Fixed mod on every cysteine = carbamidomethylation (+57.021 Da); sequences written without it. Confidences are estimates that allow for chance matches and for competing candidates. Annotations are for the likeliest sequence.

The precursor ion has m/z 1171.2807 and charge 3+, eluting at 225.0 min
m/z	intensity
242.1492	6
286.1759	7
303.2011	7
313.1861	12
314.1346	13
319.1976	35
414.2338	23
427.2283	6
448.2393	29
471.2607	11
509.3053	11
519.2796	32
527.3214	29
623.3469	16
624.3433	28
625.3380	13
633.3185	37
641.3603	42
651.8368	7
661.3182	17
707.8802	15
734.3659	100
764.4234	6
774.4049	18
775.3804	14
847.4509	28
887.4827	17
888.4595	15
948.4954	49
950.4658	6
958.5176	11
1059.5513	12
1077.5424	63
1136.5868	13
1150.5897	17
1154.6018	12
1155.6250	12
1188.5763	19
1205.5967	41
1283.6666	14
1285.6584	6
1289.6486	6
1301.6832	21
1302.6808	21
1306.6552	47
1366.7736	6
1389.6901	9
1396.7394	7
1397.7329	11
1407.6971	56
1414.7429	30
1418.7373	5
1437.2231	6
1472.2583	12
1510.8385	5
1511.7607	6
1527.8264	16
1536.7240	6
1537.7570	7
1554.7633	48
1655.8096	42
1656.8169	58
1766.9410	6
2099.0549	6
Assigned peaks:
- 319.1976: y3
- 448.2393: y4
- 519.2796: y5
- 633.3185: y6
- 734.3659: y7
- 847.4509: y8
- 948.4954: y9
- 1077.5424: y10
- 1205.5967: y11
- 1306.6552: y12
- 1407.6971: y13
- 1554.7633: y14
- 1655.8096: y15
- 286.1759: b3
- 414.2338: b4
- 527.3214: b5
- 641.3603: b6
- 1154.6018: b11
- 1301.6832: b12
- 1414.7429: b13
- 1527.8264: b14
- 1188.5763: y11-NH3
- 1389.6901: y13-H2O
- 509.3053: b5-H2O
- 623.3469: b6-H2O
- 1136.5868: b11-H2O
- 1283.6666: b12-H2O
- 1396.7394: b13-H2O
- 1397.7329: b13-NH3
- 242.1492: int QL
- 313.1861: int LAQ
- 314.1346: int PES
- 427.2283: int AQLN
- 661.3182: int PESSLF
- 1302.6808: b12 M+1
- 1656.8169: y15 M+1
Sequences that fit: {"TLAQLNPESSLFIIASK(+43.01)TFTTQETITNAETAK": "confident"}
Modifications: carbamylation on K17
Chemical formula: C154H251N39O54
Share of listed intensity explained: 78%
Bond coverage: 21 of 31
Taxon: Homo sapiens
Observed mass: 3510.820 Da
Order taken from the database: T1-A3, P7-L11, A15-K17, T30-K32

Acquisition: Sample source (organism): Homo sapiens. Recorded for this sample: strain: LoVo. Cleaved with trypsin. Precursors were fragmented using HCD.